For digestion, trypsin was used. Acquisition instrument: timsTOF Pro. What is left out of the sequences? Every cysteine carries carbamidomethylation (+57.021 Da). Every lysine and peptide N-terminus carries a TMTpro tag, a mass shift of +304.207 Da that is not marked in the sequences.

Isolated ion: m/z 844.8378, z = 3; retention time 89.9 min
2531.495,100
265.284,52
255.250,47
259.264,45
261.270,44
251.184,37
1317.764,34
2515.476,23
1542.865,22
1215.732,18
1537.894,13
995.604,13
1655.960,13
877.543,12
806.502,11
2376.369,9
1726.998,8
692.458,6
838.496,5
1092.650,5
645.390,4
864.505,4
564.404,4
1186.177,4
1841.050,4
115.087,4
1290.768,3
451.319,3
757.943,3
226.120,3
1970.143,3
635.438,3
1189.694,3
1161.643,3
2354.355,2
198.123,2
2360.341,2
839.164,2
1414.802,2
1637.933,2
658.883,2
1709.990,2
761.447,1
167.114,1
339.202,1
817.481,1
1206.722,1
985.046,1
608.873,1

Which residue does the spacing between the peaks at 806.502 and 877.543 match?
The distance between the peaks is 71.041, which fits the residue mass of alanine (A), 71.037.

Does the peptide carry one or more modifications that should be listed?
No modifications to list.

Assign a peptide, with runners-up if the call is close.
#1 KEEPPQPQLANGALK [99%]

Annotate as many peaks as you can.
int. PQL 339.20, y1 451.32, y2 564.40, y3 635.44, y4 692.46, y5 806.50, prec-NH3^3 839.16, y6 877.54, b13^2 985.05, b3 995.60, b4 1092.65, b5 1189.69, y9 1215.73, b6 1317.76, b7 1414.80, y12 1537.89, b8 1542.87, b9-H2O 1637.93, b9 1655.96, b10-NH3 1709.99, b10 1727.00, b11 1841.05